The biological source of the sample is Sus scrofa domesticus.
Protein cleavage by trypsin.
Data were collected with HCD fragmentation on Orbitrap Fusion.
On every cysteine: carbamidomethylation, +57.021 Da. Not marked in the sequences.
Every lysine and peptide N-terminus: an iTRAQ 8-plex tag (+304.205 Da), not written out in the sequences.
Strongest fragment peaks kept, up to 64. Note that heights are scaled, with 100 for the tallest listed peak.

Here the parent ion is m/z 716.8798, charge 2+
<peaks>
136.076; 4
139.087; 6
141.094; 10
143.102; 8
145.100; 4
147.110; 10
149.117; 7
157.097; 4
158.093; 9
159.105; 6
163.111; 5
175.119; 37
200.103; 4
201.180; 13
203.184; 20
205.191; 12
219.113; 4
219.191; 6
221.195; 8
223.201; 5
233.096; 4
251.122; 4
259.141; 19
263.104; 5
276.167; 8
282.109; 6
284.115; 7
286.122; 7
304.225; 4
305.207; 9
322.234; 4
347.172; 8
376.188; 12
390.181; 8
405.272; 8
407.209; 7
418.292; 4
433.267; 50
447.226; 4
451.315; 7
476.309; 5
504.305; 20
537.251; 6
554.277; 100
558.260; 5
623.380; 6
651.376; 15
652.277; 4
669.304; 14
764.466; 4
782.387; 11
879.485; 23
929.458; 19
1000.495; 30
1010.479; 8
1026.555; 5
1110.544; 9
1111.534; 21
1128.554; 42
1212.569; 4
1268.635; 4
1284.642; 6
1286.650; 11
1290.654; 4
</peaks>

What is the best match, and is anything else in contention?
QAFIDFMTR (0.99)

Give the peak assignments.
554.277 y4 | 175.119 y1 | 1000.495 y8 | 879.485 b5 | 504.305 b2 | 929.458 y7 | 259.141 y2-NH3 | 651.376 b3 | 669.304 y5 | 376.188 internal-FID | 782.387 y6 | 158.093 y1-NH3 | 390.181 y3-NH3 | 276.167 y2 | 407.209 y3 | 537.251 y4-NH3 | 623.380 a3 | 1026.555 b6 | 263.104 internal-DF | 233.096 internal-MT | 447.226 internal-AFID | 652.277 y5-NH3 | 219.113 internal-AF | 764.466 b4

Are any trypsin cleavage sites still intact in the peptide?
There are none.

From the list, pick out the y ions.
y1, y2, y3, y4, y5, y6, y7 and y8.

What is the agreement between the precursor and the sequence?
That is an error of -2.6 ppm, since the calculated m/z is 716.8816.

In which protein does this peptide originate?
Actinin alpha 3 (ACTN3, A0A5G2QU26), residues 851 to 859; number of other genes with the same peptide: 12.